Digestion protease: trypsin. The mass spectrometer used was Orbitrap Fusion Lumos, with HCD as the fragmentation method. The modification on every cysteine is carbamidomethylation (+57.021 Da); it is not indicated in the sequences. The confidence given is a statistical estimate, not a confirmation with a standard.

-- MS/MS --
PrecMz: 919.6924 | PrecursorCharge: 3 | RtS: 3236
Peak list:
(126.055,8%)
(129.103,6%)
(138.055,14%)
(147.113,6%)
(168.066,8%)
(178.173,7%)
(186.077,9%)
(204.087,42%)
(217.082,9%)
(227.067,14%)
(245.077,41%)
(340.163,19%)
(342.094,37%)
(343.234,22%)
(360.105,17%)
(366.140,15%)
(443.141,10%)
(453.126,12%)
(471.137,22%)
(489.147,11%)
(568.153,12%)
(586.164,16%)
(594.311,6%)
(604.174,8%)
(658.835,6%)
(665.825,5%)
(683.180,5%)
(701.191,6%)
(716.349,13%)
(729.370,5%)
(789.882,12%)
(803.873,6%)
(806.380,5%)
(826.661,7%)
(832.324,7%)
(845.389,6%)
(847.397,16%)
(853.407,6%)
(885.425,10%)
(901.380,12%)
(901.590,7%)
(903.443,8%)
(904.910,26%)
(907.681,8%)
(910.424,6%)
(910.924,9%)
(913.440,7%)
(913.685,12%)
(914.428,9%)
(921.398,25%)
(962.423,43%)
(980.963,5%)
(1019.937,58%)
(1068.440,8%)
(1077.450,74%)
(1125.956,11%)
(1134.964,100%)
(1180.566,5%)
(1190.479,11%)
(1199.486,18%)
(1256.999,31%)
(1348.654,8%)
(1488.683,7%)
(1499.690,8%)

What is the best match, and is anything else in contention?
EDDEDDDDDDFDEEETEEKVPVK [high, 99%]

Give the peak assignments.
y1 +K (147.113), y3 +PV (343.234), y10 2+ (594.311), y11 2+ +E (658.835), y12 2+ +D (716.349), y13 2+ +F (789.882), y14 2+ +D (847.397), y15 2+ +D (904.910), y16 2+ +D (962.423), y17 2+ +D (1019.937), y18 2+ +D (1077.450), y19 2+ +D (1134.964), y20 2+ +E (1199.486), y21 2+ +D (1256.999), b2 +ED (245.077), b3 +D (360.105), b4 +E (489.147), b5 +D (604.174), y1-H2O (129.103), y18-H2O 2+ (1068.440), y19-H2O 2+ (1125.956), y20-H2O 2+ (1190.479), b2-H2O (227.067), b3-H2O (342.094), b4-H2O (471.137), b5-H2O (586.164), b6-H2O (701.191), a2 (217.082), parent-H2O 3+ (913.685)

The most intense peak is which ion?
The signal at m/z 1134.964 corresponds to y19 2+, namely the last 19 residues (DDDDDDFDEEETEEKVPVK), charge 2+.